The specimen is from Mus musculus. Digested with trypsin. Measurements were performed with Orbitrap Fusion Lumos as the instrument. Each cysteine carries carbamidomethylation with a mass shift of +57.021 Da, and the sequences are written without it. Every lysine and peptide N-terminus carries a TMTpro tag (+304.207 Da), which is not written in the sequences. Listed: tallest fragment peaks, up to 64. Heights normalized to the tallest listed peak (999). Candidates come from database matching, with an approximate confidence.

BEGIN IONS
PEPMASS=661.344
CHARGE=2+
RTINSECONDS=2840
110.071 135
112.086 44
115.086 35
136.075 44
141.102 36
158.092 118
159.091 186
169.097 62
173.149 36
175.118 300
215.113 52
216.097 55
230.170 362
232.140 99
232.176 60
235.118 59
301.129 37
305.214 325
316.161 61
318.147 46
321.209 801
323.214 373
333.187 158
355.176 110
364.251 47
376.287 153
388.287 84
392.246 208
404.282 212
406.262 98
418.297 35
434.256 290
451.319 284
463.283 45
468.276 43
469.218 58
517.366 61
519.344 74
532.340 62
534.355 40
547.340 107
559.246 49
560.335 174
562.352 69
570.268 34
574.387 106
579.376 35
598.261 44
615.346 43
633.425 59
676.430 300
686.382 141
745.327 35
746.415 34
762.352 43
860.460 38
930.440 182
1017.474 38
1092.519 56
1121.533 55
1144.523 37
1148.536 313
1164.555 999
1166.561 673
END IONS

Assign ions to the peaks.
y1 +R at 175.118; y2 +G at 232.140; y3 +T at 333.187; y6 +WNE at 762.352; y8 +PA at 930.440; b1 +S at 392.246; b3 +PA at 560.335; b4 +W at 746.415; b5 +N at 860.460; y1-NH3 at 158.092; y2-NH3 at 215.113; y3-NH3 at 316.161; y5-NH3 at 559.246; y6-NH3 at 745.327; a1 at 364.251; a3 at 532.340; int PAW at 355.176; int PAWN at 469.218; int PAWNE at 598.261; imm R-NH3 at 112.086; imm W at 159.091; whole tag at 305.214

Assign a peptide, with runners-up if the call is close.
SPAWNETGR
Estimated probability: 0.99

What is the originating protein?
Trinucleotide repeat-containing gene 6B protein (Tnrc6b, Q8BKI2), residues 840 to 848.

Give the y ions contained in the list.
y1, y2, y3, y6 and y8.